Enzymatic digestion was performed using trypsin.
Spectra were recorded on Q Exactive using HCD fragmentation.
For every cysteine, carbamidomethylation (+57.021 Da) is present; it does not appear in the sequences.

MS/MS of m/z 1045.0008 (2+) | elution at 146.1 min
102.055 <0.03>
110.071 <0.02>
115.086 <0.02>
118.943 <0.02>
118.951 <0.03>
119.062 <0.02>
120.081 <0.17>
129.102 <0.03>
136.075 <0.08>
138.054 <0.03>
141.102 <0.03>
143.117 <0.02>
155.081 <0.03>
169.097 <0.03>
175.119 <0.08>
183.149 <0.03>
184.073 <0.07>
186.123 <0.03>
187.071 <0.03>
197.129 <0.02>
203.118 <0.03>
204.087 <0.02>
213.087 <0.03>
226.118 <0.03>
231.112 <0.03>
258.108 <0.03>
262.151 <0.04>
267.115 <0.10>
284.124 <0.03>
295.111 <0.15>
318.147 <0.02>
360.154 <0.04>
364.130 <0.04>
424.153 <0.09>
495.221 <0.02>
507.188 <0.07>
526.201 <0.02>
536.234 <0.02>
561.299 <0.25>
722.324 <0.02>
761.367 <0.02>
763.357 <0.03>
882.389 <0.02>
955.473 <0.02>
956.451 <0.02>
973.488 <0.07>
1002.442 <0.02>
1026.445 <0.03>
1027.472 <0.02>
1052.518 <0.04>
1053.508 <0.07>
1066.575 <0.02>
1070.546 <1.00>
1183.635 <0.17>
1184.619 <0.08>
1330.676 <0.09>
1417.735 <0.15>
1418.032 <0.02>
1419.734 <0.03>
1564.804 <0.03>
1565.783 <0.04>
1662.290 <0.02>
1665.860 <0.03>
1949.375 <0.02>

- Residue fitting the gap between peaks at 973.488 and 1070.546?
  Observed 97.058, residue mass 97.053, matched to proline (P).

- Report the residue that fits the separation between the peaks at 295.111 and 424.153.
  They sit 129.042 apart, and that matches glutamate (E) (residue mass 129.043).

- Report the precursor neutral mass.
  2087.987 Da = 2 × (m/z − 1.00728).

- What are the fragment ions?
  imm(E) at 102.06 | imm(F) at 120.08 | y1 at 175.12 | internal GE at 187.07 | b2-CH4SO at 231.11 | y2 at 262.15 | a2 at 267.12 | b2 at 295.11 | b3-CH4SO at 360.15 | b3 at 424.15 | b4-H2O at 507.19 | y5 at 561.30 | y7 at 763.36 | y9 at 973.49 | y10 at 1070.55 | y11 at 1183.64 | y13 at 1417.74 | y14 at 1564.80 | y15 at 1665.86

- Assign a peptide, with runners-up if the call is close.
  M(ox)FETFSFLPPLSDGEISR (0.99)

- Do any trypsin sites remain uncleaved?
  Zero missed sites.